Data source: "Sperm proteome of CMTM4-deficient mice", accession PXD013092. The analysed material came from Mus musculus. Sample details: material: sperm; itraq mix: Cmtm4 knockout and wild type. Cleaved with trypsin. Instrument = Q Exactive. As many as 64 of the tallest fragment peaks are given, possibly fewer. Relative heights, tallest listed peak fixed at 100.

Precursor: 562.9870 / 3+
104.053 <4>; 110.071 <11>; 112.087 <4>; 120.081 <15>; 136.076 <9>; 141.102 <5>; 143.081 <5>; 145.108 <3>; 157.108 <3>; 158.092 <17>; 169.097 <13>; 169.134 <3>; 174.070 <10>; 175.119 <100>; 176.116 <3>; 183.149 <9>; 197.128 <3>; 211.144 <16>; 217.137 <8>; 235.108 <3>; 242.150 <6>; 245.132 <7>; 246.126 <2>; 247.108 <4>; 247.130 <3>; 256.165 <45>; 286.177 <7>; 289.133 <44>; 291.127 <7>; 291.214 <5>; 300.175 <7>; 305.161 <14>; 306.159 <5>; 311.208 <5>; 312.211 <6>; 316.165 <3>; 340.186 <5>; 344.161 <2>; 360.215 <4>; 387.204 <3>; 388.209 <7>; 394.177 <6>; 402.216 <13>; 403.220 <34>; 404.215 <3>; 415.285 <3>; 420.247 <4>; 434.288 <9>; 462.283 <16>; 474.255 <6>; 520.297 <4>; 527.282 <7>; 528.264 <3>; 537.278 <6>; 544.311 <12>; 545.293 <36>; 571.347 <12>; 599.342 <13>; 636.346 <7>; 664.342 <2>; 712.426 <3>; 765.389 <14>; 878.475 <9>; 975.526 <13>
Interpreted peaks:
* 110.071 = Imm-H
* 112.087 = Imm-R-NH3
* 120.081 = Imm-F
* 136.076 = Imm-Y
* 145.108 = intact tag
* 157.108 = y1-H2O
* 158.092 = y1-NH3
* 175.119 = y1
* 300.175 = b4^2+
* 340.186 = int. PLE
* 434.288 = a3
* 462.283 = b3
* 537.278 = y4
* 571.347 = a4
* 599.342 = b4
* 636.346 = y5
* 712.426 = b5
* 765.389 = y6
* 878.475 = y7
* 975.526 = y8
Suggested sequence: [iTRAQ4plex]-LGFHLPLEVAYQR
Certainty: 99%
Modified residues: an iTRAQ 4-plex tag on the N-terminus | Molecular formula: C77[13C]3H123N20[15N]O19 | Intensity explained: 41% | Cleavages seen: 8 of 12 | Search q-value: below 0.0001 | Species: Mus musculus | Order not shown by the fragments: L1-F3, A10-Q12